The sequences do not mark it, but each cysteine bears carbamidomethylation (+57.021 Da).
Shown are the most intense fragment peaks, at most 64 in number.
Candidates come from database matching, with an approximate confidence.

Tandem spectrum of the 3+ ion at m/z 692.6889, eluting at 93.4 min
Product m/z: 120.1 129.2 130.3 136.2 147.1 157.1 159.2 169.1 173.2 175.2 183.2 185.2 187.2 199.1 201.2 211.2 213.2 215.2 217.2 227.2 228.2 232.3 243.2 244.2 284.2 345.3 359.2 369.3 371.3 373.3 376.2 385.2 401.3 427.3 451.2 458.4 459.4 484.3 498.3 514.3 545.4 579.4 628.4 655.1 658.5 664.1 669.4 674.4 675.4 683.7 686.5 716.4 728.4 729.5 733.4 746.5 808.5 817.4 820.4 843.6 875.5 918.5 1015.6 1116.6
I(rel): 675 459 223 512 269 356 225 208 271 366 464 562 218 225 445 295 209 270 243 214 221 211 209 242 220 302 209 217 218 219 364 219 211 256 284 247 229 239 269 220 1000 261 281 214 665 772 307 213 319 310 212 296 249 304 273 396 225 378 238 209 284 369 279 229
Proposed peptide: M(+15.99)DLEGLAELGLTAQEITQK
Estimated probability: 90%
Chemical formula: C88H150N22O33S; Monoisotopic mass: 2075.0456 Da; Precursor mass error: -0.4 ppm; Intensity explained: 21%; Cleavages seen: 6 of 18; Precursor neutral mass: 2075.045 Da; Stretches of unproven order: M1-L6, A7-E8, L9-L11, Q14-Q18
Interpreted peaks:
  147.1 y1
  746.5 y6
  817.4 y7
  918.5 y8
  675.4 b6
  875.5 b8
  129.2 y1-H2O
  514.3 b10-H2O 2+
  120.1 a1
  359.2 y3-NH3 or b3-NH3
  376.2 y3 or b3
  728.4 b7-H2O or y6-H2O

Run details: Sample: Salmonella phage SPN3US. Sample conditions: material: cells; medium: M9CA medium with glucose. The peptides result from digestion with trypsin. The data come from Orbitrap Fusion Lumos. Fragment m/z values are accurate only to about 0.5.